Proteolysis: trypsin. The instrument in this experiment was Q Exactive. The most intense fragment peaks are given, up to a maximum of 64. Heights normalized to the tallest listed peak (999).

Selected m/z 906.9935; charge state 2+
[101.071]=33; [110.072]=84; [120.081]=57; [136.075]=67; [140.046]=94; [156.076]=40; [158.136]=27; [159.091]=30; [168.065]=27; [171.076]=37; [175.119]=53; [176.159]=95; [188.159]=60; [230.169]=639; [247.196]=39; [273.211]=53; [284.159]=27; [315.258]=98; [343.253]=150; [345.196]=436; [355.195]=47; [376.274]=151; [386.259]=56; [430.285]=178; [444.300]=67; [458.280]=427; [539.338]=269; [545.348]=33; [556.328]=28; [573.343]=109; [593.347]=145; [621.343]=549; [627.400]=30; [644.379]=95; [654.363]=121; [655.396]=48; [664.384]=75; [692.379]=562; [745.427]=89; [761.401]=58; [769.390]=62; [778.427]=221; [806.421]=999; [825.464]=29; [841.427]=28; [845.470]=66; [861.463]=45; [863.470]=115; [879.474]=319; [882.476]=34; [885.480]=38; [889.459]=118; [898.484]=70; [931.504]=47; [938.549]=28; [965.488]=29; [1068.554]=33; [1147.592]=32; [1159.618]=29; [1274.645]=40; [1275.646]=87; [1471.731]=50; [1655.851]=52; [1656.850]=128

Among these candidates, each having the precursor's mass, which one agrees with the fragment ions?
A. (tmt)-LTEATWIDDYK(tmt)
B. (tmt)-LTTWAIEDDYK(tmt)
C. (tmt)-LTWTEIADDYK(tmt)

Answer: A
b and y ions matched in the spectrum: 14 for A, 9 for B and 8 for C.

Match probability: 0.99
Ions assigned: imm Y 136.075 | imm W 159.091 | whole tag 230.169 | a1 315.258 | b1 343.253 | y1 376.274 | b2 444.300 | y2 539.338 | a3 545.348 | b3 573.343 | b4 644.379 | y3 654.363 | b5 745.427 | y4 769.390 | y5 882.476 | parent-NH3²⁺ 898.484 | b6 931.504 | y6 1068.554 | b8 1159.618 | b9 1274.645